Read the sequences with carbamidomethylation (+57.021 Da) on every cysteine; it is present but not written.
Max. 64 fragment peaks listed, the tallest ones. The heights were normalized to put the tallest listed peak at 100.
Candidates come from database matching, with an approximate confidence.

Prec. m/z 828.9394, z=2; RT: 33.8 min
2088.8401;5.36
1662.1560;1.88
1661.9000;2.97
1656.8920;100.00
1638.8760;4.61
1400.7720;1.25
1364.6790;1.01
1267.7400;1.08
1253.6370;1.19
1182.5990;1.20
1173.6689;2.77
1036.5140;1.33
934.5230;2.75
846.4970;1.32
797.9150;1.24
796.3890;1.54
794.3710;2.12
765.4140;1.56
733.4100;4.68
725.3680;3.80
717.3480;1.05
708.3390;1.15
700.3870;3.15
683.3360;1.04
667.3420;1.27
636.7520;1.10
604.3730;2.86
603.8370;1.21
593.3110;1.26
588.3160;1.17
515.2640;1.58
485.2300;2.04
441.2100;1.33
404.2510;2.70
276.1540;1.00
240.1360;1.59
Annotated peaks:
276.1540,y2+
404.2510,y3+
485.2300,b5+
604.3730,y5+
700.3870,y12++
733.4100,y6+
794.3710,b8-NH3+
846.4970,y7+
1036.5140,b10-NH3+
1253.6370,b12+
1267.7400,y11-H2O+
1364.6790,b13-NH3+
1656.8920,parent+
Peptide: GAENLEKS[Dehydrated]LESLKEK (25%); GAENLE[Dehydrated]KSLESLKEK (15%)

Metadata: The sample comes from Flavobacterium johnsoniae. Enzyme: trypsin. MS used: timsTOF Pro.